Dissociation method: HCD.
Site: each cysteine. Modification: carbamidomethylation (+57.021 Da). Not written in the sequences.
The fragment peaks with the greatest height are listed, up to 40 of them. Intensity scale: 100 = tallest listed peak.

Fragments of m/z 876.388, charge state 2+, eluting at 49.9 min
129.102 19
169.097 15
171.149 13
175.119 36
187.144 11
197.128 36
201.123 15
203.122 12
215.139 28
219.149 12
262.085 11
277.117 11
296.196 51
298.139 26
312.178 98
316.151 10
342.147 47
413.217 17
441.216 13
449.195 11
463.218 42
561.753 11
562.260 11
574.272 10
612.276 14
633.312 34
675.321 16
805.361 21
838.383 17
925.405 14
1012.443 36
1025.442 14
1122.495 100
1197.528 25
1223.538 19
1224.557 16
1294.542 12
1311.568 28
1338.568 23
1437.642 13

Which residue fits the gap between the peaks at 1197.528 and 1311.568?
The gap equals 114.040 and corresponds to asparagine (N), which has a residue mass of 114.043.

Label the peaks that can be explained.
175.12: y1+
312.18: y2+
574.27: y4+
675.32: y5+
838.38: y6+
1012.44: y8+
1197.53: y10+
1311.57: y11+
342.15: b3+
441.22: b4+
612.28: b6+
1122.50: y9-H2O+
561.75: y9-H2O++
1294.54: y11-NH3+
562.26: y9-H2O++ 13C

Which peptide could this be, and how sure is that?
(pyro)-QVMVNGQSSYTFDHR
Chance of being right: 0.99

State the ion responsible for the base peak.
Ion y9-H2O+ is the peak at m/z 1122.495: the last 9 residues (QSSYTFDHR), charge 1+ after loss of water.

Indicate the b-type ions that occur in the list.
b3, b4 and b6.

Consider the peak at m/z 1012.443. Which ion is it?
The annotation at m/z 1012.443 is y8+, which stands for the last 8 residues (SSYTFDHR), charge 1+.

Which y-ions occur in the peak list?
y1, y2, y4, y5, y6, y8, y10 and y11.